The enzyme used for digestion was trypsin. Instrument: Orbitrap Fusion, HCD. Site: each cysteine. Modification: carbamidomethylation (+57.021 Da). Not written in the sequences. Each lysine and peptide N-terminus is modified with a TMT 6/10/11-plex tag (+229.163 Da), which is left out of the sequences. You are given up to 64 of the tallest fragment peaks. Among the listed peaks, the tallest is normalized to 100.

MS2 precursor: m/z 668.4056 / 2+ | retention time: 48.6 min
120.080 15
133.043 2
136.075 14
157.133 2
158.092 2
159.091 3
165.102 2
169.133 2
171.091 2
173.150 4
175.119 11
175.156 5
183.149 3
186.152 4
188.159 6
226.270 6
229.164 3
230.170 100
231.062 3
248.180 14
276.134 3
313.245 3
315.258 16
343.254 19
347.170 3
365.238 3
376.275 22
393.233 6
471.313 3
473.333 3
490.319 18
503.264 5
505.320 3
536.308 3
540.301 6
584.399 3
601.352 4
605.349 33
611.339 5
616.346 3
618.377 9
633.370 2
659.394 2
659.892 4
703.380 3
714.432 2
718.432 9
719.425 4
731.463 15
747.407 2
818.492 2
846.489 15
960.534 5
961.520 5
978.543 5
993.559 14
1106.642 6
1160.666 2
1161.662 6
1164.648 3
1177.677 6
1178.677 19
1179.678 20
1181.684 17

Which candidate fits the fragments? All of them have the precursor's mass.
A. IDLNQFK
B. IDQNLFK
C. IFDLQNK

Answer: C

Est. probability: 0.99
Matched peaks: Imm-F (120.080) | cleaved tag (230.170) | a1 (315.258) | b1 (343.254) | y1 (376.275) | b2 (490.319) | y3-17 (601.352) | b3 (605.349) | y3 (618.377) | precursor-18^2 (659.394) | precursor-17^2 (659.892) | y4-17 (714.432) | b4 (718.432) | y4 (731.463) | a5 (818.492) | b5 (846.489) | b6 (960.534) | y6 (993.559)